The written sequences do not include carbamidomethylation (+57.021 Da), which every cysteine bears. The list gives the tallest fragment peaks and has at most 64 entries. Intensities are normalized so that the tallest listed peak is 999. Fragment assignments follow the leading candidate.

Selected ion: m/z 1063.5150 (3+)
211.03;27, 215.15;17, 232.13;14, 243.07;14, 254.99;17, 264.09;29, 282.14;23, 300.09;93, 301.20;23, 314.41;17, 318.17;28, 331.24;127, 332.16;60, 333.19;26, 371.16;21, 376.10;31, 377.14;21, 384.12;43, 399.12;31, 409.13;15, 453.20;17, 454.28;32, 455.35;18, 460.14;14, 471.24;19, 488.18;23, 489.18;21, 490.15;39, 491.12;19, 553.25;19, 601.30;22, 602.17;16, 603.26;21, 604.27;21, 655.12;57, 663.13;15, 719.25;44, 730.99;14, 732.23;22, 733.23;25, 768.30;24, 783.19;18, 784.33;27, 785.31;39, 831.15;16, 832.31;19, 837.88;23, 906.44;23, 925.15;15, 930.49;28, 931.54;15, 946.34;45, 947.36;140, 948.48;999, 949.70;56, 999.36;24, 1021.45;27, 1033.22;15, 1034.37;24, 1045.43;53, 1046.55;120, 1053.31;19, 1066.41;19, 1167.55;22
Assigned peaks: 719.25 -> y_6+, 1167.55 -> y_21++, 318.17 -> b_3+ +EST, 948.48 -> b_26+++, 604.27 -> y_5-H2O+, 300.09 -> b_3-H2O+, 399.12 -> b_4-H2O+
Best match: ESTVPVLETGAGNCHIFIDETAKPQM(ox)AEK
Estimated confidence: fairly confident
Modifications: oxidation on M26
Calculated monoisotopic mass: 3187.5166 Da
Precursor mass error: +2.1 ppm
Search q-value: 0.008
Source protein: Gamma-glutamyl phosphate reductase (proA, P39821)
Residues: 214-242
Species: Bacillus subtilis

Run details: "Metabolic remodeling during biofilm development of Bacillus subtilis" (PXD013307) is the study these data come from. Sample source (organism): Bacillus subtilis subsp. subtilis NCIB 3610 = ATCC 6051 = DSM 10. Sample details: strain: NCIB 3610; material: pellicle biofilm cells; time: 32 h. Proteins were subjected to digestion with trypsin. Spectra were acquired by HCD fragmentation. Fragment masses are of low resolution, good to about 0.5 m/z.